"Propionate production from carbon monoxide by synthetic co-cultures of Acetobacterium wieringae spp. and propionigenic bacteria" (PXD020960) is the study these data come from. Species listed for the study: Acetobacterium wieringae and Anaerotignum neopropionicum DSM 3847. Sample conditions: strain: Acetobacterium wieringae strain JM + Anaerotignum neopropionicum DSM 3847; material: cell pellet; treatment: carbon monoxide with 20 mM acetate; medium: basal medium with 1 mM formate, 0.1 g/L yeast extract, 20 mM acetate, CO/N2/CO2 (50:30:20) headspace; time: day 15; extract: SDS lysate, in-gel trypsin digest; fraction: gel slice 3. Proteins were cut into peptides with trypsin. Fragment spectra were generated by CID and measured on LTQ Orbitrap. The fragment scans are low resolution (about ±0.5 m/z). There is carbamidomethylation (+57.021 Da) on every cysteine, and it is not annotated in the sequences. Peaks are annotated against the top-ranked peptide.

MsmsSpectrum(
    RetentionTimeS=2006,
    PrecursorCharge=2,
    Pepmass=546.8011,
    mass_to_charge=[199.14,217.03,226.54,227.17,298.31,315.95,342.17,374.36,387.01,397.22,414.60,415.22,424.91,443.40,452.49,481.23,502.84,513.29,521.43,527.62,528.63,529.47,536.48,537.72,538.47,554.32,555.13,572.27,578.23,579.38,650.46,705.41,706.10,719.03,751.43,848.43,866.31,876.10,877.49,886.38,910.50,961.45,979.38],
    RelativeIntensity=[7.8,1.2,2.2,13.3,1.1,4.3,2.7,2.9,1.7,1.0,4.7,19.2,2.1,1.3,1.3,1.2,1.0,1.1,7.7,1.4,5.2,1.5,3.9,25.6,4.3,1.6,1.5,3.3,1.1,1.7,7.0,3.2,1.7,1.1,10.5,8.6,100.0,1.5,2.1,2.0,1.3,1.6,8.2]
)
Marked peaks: 199.14 (a2), 227.17 (b2), 342.17 (b3), 374.36 (y3), 415.22 (a4), 521.43 (y4), 537.72 (p-H2O^2), 572.27 (b5), 650.46 (y5), 751.43 (y6), 848.43 (y7-H2O), 866.31 (y7), 979.38 (y8)
Peptide matches:
1. ILDTEFNLK | 0.99
Modified residues: none
Formula: C50H81N11O16
Mass error: +1.3 ppm
Backbone bonds with an ion: 6 of 8
Precursor neutral mass: 1091.588 Da